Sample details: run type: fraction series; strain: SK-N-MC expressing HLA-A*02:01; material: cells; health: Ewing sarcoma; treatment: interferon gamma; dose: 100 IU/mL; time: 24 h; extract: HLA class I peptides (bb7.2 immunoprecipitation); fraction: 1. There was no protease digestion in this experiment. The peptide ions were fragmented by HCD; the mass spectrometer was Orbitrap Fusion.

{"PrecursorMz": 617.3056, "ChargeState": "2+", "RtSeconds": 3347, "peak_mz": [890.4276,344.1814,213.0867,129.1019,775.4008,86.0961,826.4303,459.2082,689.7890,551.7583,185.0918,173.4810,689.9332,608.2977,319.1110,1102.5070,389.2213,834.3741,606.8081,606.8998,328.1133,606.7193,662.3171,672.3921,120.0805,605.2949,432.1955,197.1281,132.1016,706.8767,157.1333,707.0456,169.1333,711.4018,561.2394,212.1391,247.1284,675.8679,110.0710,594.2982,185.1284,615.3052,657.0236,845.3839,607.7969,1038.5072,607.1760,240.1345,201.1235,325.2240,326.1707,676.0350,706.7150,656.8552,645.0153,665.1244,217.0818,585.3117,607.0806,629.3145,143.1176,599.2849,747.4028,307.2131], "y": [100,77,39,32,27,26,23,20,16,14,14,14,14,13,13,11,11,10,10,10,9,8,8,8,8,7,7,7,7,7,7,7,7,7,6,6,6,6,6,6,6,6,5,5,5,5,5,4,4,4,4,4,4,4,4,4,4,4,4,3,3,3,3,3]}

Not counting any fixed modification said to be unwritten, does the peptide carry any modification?
Yes, namely oxidation on M2.

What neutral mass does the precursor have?
Computed: 1232.597 Da. Method: (m/z − 1.00728) × 2.

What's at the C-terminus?
L/I (leucine or isoleucine).

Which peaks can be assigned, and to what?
{"y1": 132.1016, "y2": 247.1284, "y3": 344.1814, "y4": 459.2082, "y6": 629.3145, "y8": 845.3839, "b3": 389.2213, "b5": 605.2949, "b6": 662.3171, "b7": 775.4008, "b8": 890.4276, "b10": 1102.5070, "b10^2": 551.7583, "y3-H2O": 326.1707, "b2-CH4SO": 212.1391, "b3-CH4SO": 325.2240, "b7-CH4SO": 711.4018, "b8-CH4SO": 826.4303, "b10-CH4SO": 1038.5072, "a7": 747.4028, "parent-H2O^2": 608.2977, "internal-DP-CO": 185.0918, "internal-IS": 201.1235, "internal-DP": 213.0867, "internal-SE": 217.0818, "internal-DPD": 328.1133, "imm L/I": 86.0961}

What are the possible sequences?
  KM(+15.99)ISEGLDPDL - 99%

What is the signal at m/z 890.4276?
Ion: b8. m/z: 890.4276. Corresponds to the first 8 residues (KMISEGLD), charge 1+.

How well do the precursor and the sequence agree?
Error +0.6 ppm vs. calculated m/z 617.3052.